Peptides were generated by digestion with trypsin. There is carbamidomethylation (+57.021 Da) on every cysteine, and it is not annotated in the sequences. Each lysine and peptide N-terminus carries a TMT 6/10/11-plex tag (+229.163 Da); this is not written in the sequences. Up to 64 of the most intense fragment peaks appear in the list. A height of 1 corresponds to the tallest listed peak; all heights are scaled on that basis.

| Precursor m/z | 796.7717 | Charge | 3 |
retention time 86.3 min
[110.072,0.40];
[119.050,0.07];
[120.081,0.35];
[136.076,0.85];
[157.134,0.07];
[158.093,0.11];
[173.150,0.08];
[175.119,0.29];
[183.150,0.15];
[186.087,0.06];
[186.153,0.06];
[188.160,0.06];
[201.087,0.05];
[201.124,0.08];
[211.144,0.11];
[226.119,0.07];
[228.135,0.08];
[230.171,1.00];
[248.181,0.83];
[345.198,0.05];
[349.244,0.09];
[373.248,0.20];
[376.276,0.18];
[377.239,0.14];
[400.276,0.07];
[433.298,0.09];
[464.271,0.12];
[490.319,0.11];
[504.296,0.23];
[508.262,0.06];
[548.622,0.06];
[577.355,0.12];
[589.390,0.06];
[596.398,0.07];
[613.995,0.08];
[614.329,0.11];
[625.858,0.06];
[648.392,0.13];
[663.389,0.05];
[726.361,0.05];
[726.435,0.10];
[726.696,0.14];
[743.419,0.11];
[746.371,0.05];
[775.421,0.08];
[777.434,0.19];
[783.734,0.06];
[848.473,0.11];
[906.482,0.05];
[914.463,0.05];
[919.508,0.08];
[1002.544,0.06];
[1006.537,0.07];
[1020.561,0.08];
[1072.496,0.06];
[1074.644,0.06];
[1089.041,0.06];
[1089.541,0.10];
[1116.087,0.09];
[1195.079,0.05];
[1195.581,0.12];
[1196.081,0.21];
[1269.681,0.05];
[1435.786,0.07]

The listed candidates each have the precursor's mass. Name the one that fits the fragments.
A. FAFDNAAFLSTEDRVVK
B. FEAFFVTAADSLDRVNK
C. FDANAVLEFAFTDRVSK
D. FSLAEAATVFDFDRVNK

D
The matched b and y ions number 3 for A, 7 for B, 3 for C and 16 for D.

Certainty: 99%
Fragment ions:
imm. F: 120.081
tag ion: 230.171
a1: 349.244
y4^2: 373.248
y1: 376.276
b1: 377.239
b2: 464.271
y2: 490.319
y6^2: 504.296
b3: 577.355
y3: 589.390
b4: 648.392
b5: 777.434
b6: 848.473
y14^2: 906.482
b7: 919.508
b8-H2O: 1002.544
y16^2: 1006.537
b8: 1020.561
y8: 1269.681